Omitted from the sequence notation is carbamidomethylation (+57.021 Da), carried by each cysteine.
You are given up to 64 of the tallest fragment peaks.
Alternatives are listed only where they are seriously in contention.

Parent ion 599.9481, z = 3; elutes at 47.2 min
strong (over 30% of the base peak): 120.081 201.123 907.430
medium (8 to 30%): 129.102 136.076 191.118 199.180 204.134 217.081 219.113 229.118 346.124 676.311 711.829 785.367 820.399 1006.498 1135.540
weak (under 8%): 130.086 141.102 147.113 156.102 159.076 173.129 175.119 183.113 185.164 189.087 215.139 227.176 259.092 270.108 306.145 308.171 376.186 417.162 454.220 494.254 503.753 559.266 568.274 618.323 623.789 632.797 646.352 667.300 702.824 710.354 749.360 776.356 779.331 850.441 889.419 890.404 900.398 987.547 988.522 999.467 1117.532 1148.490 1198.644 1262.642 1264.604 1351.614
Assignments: none made
Leading candidate: no reliable match
Neutral mass: 1796.822 Da

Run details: Sample details: organism: Metallosphaera javensis and Candidatus Micrarchaeota ARM-1; material: whole cells; treatment: co-culture with symbiont ARM-1. The proteins underwent trypsin digestion. The fragmentation method was HCD, and the measurements were made on Orbitrap Exploris 480.